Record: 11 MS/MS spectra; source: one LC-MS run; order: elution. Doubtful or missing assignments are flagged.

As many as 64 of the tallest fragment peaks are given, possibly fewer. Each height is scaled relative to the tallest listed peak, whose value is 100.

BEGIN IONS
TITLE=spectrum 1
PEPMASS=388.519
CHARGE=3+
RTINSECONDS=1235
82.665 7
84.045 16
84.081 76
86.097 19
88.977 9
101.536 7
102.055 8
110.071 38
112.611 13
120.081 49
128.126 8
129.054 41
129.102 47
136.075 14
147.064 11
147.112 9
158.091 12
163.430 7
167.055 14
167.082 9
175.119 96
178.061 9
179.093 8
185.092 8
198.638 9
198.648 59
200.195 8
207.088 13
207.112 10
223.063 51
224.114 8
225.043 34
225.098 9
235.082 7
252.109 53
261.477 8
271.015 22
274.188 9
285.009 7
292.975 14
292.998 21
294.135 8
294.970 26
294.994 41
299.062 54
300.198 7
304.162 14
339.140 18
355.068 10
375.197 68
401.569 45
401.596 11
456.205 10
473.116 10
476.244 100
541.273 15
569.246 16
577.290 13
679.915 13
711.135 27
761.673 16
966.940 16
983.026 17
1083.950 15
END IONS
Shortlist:
  GH[+57.0215]SFTTTAER, 45%
  [+57.0215]-GHSFTTTAER, 25%
Observed mass: 1162.535 Da
Ions assigned for the leading candidate: 175.12 -> y1; 304.16 -> y2; 375.20 -> y3; 476.24 -> y4; 577.29 -> y5; 252.11 -> b2; 339.14 -> b3; 294.14 -> b5^2; 158.09 -> y1-NH3; 569.25 -> b5-H2O; 224.11 -> a2; 84.05 -> Imm-E-H2O; 102.06 -> Imm-E; 110.07 -> Imm-H; 120.08 -> Imm-F

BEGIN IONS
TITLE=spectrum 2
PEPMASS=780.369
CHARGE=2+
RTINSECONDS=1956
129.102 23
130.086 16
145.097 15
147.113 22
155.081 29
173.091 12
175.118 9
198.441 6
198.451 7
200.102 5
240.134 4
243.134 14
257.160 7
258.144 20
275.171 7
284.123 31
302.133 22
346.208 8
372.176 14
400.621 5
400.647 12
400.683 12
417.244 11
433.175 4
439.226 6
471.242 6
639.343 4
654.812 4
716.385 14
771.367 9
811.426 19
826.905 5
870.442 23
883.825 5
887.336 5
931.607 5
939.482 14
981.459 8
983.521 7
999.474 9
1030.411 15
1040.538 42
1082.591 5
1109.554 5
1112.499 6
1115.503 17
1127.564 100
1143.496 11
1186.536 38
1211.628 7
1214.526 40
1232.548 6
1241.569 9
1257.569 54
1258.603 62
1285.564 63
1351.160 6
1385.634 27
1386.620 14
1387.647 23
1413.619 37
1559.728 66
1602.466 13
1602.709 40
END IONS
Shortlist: no peptide assigned
Observed mass: 1558.723 Da

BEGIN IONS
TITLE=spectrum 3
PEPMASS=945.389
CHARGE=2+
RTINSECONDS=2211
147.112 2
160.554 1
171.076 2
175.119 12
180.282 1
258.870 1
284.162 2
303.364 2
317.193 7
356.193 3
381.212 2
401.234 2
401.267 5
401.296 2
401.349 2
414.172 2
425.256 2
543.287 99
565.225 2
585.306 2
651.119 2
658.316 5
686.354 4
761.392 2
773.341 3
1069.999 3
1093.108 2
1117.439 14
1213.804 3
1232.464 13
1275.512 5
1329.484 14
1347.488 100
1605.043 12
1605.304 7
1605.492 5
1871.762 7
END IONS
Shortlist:
  EGLSQSYTNDDDPEAAR with a sodium ion in place of a proton (+21.982 Da); the site is not settled, 40%
Observed mass: 1888.763 Da
Ions assigned: 175.12 -> y1; 317.19 -> y3; 543.29 -> y5; 658.32 -> y6; 773.34 -> y7; 1117.44 -> b10; 1232.46 -> b11; 1347.49 -> b12; 1329.48 -> b12-H2O

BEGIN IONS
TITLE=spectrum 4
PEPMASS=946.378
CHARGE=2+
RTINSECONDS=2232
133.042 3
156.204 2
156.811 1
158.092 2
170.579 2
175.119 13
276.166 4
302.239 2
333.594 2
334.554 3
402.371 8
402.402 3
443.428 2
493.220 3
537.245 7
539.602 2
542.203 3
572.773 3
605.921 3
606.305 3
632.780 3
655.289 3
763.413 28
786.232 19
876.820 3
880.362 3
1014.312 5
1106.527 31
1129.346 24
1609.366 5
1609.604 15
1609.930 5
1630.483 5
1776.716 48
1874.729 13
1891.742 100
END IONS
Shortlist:
  DGQC[+57.0215]STDNNDIITC[+57.0215]TR + a sodium ion in place of a proton (+21.982 Da) (site open), 40%
Observed mass: 1890.741 Da
Ions assigned: 175.12 -> y1; 276.17 -> y2; 537.25 -> y4; 763.41 -> y6; 1106.53 -> y9; 1776.72 -> y15; 786.23 -> b7; 1014.31 -> b9; 1129.35 -> b10; 158.09 -> y1-NH3; 1891.74 -> prec; 133.04 -> Imm-C(cam)

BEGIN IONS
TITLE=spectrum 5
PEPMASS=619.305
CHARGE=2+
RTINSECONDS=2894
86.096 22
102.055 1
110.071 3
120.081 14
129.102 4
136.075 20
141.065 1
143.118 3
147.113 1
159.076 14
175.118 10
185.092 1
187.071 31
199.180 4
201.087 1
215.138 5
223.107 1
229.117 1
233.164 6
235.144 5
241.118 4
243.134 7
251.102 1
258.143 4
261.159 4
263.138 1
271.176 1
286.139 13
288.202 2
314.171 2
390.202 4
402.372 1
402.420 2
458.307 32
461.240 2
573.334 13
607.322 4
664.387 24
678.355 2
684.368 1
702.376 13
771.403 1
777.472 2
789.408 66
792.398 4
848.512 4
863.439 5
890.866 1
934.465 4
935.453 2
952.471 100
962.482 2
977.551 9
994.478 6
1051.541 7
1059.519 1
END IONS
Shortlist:
  LEMANAGVFER isolated at M+1, 90%
Molecular formula: C53H85N15O17S; Taxon: Schistosoma mansoni; Observed mass: 1236.595 Da (M+1 peak)
Ions assigned: 175.12 -> y1; 607.32 -> y5; 678.36 -> y6; 792.40 -> y7; 863.44 -> y8; 994.48 -> y9; 243.13 -> b2; 215.14 -> a2; 86.10 -> Imm-L/I; 102.06 -> Imm-E; 120.08 -> Imm-F

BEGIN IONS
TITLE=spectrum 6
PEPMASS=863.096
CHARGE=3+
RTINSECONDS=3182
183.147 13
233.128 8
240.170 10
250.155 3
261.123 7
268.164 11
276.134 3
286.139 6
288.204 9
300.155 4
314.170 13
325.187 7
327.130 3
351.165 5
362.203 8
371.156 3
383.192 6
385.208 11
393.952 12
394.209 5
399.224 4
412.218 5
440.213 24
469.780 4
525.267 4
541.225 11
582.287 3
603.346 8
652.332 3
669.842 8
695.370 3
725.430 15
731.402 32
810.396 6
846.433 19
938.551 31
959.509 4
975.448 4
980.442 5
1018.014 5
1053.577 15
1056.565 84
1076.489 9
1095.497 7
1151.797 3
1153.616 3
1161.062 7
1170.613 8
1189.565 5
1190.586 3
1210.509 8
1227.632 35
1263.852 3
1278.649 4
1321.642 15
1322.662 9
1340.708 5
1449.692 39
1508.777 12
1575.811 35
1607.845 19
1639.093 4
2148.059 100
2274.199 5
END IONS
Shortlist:
  GPIGDP[+15.9949]GPTGDVGLP[+15.9949]GDDGRP[+15.9949]GLLGPR, 35%
Observed mass: 2586.266 Da
Ions assigned: 725.43 -> y7; 938.55 -> y9; 469.78 -> y9^2; 1053.58 -> y10; 669.84 -> y13^2; 1508.78 -> y15; 1607.85 -> y16; 1018.01 -> y21^2; 2148.06 -> y22; 268.16 -> b3; 325.19 -> b4; 440.21 -> b5; 1321.64 -> y13-NH3; 250.16 -> b3-H2O; 240.17 -> a3; 412.22 -> a5; 286.14 -> int. IGD; 371.16 -> int. PTGD; 383.19 -> int. PIGD; 385.21 -> int. DVGL; 541.23 -> int. P[+15.9949]GPTGD

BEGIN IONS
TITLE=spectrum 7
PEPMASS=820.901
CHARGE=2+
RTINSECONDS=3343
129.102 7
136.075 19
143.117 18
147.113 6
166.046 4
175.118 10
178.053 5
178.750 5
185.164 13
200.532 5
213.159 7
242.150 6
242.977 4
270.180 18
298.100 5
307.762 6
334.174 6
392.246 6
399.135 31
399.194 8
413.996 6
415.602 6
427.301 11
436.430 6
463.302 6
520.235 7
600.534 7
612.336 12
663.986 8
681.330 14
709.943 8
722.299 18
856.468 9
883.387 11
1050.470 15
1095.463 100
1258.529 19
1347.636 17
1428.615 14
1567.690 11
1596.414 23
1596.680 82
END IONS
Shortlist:
  VIGLYPN[+0.9840]SDSGGAFSR, 90%
Molecular formula: C72H109N19O25; Observed mass: 1639.787 Da
Ions assigned: 175.12 -> y1; 681.33 -> y7; 883.39 -> y9; 1095.46 -> y11; 1258.53 -> y12; 213.16 -> b2; 270.18 -> b3; 185.16 -> a2; 334.17 -> int. GLY; 136.08 -> Imm-Y

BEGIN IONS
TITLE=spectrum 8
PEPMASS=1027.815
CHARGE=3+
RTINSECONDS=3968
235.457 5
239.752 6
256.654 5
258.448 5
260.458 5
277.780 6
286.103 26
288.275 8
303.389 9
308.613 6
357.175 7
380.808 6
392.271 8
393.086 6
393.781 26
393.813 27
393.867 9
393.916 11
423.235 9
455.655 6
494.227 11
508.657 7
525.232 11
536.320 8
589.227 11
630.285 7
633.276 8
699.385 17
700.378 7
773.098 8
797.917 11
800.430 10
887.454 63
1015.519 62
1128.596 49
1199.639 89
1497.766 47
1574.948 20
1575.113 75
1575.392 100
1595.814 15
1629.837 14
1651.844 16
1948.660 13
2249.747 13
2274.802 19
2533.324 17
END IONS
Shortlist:
  GM[+15.9949]P[+15.9949]GDVGPP[+15.9949]GPEGFSGPP[+15.9949]GQALQSTYLFTR, 35%
Observed mass: 3080.423 Da
Ions assigned: 423.24 -> y3; 536.32 -> y4; 699.39 -> y5; 800.43 -> y6; 887.45 -> y7; 1015.52 -> y8; 1128.60 -> y9; 1199.64 -> y10; 1497.77 -> y13; 797.92 -> y14^2; 1651.84 -> y15; 589.23 -> b6; 525.23 -> b6-CH4SO; 286.10 -> int. P[+15.9949]GD; 494.23 -> int. PP[+15.9949]GPE

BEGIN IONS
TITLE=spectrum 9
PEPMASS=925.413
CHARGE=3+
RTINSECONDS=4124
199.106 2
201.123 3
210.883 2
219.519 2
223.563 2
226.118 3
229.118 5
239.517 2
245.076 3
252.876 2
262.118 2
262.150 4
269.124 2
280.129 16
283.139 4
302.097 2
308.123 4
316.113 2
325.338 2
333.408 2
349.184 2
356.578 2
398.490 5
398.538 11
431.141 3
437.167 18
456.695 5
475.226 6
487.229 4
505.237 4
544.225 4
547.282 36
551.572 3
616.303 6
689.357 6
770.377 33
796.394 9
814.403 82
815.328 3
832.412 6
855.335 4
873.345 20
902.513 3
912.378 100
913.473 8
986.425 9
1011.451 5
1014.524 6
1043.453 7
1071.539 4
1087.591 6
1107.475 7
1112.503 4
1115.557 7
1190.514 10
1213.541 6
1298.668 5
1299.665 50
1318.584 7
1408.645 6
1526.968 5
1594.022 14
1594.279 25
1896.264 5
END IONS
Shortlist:
  IDEGEEEALGFGAATATTVPTS[+79.9663]PTSSR, 98%
Molecular formula: C113H181N30O49P; Observed mass: 2773.217 Da
Ions assigned: 262.15 -> y2; 349.18 -> y3; 547.28 -> y5; 815.33 -> y7; 912.38 -> y8; 456.70 -> y8^2; 1011.45 -> y9; 1112.50 -> y10; 1213.54 -> y11; 229.12 -> b2; 544.23 -> b5; 873.35 -> b8; 986.43 -> b9; 1043.45 -> b10; 1190.51 -> b11; 1318.58 -> b13; 616.30 -> y6-H3PO4; 814.40 -> y8-H3PO4; 913.47 -> y9-H3PO4; 1014.52 -> y10-H3PO4; 1115.56 -> y11-H3PO4; 855.34 -> b8-H2O; 201.12 -> a2; 199.11 -> int. PT; 245.08 -> int. DE; 262.12 -> int. GFG; 302.10 -> int. DEG; 316.11 -> int. EGE; 431.14 -> int. DEGE

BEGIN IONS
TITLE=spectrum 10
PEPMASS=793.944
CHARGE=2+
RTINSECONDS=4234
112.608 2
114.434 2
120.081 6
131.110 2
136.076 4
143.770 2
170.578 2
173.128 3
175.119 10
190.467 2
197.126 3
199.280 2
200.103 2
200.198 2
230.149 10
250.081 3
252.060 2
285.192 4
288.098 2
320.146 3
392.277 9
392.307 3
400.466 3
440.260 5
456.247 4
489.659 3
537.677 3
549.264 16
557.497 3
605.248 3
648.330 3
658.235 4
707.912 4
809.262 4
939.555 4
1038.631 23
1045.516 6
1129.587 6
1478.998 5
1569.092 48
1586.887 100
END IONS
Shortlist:
  AGAIVDVPVGVELLGR, carrying a sodium ion in place of a proton (+21.982 Da) at an undetermined site, 40%
Observed mass: 1585.873 Da
Ions assigned: 175.12 -> y1; 939.56 -> y9; 1038.63 -> y10; 200.10 -> b3; 549.26 -> b6; 648.33 -> b7; 1129.59 -> b12; 1586.89 -> prec

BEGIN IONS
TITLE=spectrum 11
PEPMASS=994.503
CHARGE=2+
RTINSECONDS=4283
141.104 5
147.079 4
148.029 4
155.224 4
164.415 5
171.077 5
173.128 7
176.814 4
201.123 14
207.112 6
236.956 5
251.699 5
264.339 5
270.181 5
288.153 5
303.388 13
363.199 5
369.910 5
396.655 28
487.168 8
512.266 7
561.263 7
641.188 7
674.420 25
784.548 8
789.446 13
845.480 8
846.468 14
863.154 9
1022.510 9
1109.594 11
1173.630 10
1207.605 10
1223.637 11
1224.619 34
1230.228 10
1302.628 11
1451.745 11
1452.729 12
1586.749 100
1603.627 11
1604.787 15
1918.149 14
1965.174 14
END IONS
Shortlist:
  SLSFTDLNTYGN[+0.9840]LVVSTR, 75%
  SLSFTDLN[+0.9840]TYGNLVVSTR, 15%
Observed mass: 1986.991 Da
Ions assigned for the leading candidate: 363.20 -> y3; 674.42 -> y6; 789.45 -> y7; 846.47 -> y8; 1224.62 -> y11; 1452.73 -> y13; 201.12 -> b2; 288.15 -> b3; 1207.61 -> y11-NH3; 173.13 -> a2

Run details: The material is from Schistosoma mansoni. Experimental condition: material: esophageal fragment of adult worm; time: adult, 45 days after mouse infection. The proteins were cleaved with trypsin. Spectra from Q Exactive HF.